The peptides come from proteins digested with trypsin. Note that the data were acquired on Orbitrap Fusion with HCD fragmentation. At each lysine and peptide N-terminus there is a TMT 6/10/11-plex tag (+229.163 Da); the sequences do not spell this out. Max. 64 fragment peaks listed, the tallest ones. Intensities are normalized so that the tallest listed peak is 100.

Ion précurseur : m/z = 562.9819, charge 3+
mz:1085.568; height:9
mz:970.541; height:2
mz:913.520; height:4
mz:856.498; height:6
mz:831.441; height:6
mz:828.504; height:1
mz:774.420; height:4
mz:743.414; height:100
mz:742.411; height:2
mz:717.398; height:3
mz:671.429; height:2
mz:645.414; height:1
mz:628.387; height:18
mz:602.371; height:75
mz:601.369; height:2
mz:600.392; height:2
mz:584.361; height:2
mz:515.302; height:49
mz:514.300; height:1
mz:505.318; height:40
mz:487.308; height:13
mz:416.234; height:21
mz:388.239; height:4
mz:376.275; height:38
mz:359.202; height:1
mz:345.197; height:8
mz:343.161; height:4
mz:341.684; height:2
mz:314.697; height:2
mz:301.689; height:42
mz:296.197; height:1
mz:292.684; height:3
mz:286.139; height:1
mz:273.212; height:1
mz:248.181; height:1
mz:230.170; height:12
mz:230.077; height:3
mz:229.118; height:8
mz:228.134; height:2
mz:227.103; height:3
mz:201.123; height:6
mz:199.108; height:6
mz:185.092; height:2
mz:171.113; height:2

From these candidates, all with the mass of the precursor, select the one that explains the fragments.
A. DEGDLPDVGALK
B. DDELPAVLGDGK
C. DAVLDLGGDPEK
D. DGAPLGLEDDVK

Answer: C
b and y ions matched to peaks: 2 for A, 2 for B, 17 for C and 2 for D.

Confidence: almost certain, 99%
Peak assignments: 743.414 b5 | 602.371 y3 | 515.302 b3 | 301.689 y3^2+ | 505.318 y2 | 376.275 y1 | 416.234 b2 | 628.387 b4 | 487.308 a3 | 230.170 tag ion | 1085.568 b9 | 229.118 LD internal | 345.197 b1 | 201.123 LD-CO internal | 831.441 y6 | 856.498 b6 | 199.108 PE-CO internal | 388.239 a2 | 343.161 DLGG internal | 913.520 b7 | 774.420 y5 | 227.103 PE internal | 717.398 y4 | 292.684 y3-H2O^2+ | 230.077 GGD internal | 600.392 a4 | 171.113 AV internal | 970.541 b8 | 584.361 y3-H2O | 228.134 LGG internal | 359.202 y4^2+ | 828.504 a6 | 286.139 DLG internal